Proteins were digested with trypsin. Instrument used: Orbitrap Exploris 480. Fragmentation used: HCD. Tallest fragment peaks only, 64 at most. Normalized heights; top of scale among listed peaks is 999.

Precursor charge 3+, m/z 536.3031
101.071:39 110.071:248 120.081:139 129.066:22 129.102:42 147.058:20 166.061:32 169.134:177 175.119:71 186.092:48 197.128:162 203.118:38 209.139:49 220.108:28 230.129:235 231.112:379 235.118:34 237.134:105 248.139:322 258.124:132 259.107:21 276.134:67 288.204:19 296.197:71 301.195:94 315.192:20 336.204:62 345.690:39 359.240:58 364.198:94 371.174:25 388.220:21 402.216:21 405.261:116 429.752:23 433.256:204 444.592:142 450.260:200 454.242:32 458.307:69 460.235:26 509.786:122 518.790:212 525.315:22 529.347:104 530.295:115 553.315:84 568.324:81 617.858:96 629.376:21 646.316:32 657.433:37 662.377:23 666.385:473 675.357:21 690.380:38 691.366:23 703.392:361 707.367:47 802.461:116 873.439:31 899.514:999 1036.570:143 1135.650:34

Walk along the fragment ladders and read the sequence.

The precursor appears at m/z 536.3031 with charge 3+; its neutral mass is 1605.887 Da.

y series, C-terminal residue first, counted from water plus a proton (19.018):
y1 175.119: +156.101 = R
y2 288.204: +113.085 = L/I
y3 359.240: +71.036 = A
y4 458.307: +99.067 = V
y5 529.347: +71.040 = A
y ion 703.392: +174.045 = a gap that fits A + C, or S + S (order open)
y ion 802.461: +99.069 = V
y ion 899.514: +97.053 = P
y ion 1036.570: +137.056 = H
y ion 1135.650: +99.080 = V
From the final y ion to the full peptide (MH+): 471.24 = a gap, left open

Combined: [gap 471.24]VHPV[gap 174.045]AVALR. These steps give only the mass of each gap. Leu and Ile weigh the same, so both are written L.

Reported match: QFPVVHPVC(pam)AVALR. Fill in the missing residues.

Gap 471.24 -> QFPV (471.248)
Gap 174.045 -> C(pam) (174.046)
Peptide mass: 1605.881 Da (calculated).

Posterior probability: 90%
Peaks accounted for:
175.119 y1
288.204 y2
359.240 y3
458.307 y4
529.347 y5
703.392 y6
802.461 y7
899.514 y8
450.260 y8²⁺
1036.570 y9
518.790 y9²⁺
1135.650 y10
568.324 y10²⁺
617.858 y11²⁺
666.385 y12²⁺
444.592 y12³⁺
276.134 b2
258.124 b2-H2O
259.107 b2-NH3
454.242 b4-H2O
553.315 b5-H2O
345.690 b6-H2O²⁺
101.071 a1
248.139 a2
530.295 precursor-H2O³⁺
169.134 internal PV-CO
197.128 internal PV
209.139 internal VH-CO
235.118 internal HP
237.134 internal VH
296.197 internal PVV
336.204 internal VVH
371.174 internal PVC(pam)
433.256 internal PVVH
629.376 internal PVVHPV
110.071 Imm-H
120.081 Imm-F